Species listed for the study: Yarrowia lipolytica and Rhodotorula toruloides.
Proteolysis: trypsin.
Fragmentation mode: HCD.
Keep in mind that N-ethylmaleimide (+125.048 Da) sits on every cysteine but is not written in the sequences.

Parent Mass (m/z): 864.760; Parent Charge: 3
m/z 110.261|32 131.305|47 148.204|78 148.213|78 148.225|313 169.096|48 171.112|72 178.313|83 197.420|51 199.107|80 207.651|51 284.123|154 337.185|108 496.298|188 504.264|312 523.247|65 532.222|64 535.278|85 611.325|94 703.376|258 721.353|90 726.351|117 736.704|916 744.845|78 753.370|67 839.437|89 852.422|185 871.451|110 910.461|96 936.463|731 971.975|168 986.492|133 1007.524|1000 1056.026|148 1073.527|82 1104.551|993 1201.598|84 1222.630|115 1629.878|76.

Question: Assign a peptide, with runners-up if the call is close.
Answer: ADPTPPAAPAPTPADSQPALDDHLAR (confident, 99%)

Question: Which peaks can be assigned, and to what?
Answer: internal-PA 169.096, internal-PT-CO 171.112, internal-PT 199.107, b3 284.123, internal-PPAA 337.185, y4 496.298, y9^2 504.264, y5 611.325, b8 721.353, y6 726.351, y14^2 753.370, y7 839.437, y16^2 852.422, y8 910.461, y18^2 936.463, y19^2 971.975, b11 986.492, y9 1007.524, y21^2 1056.026, y22^2 1104.551, y11 1222.630

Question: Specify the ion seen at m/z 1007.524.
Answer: m/z 1007.524 = y9; the last 9 residues (PALDDHLAR), charge 1+.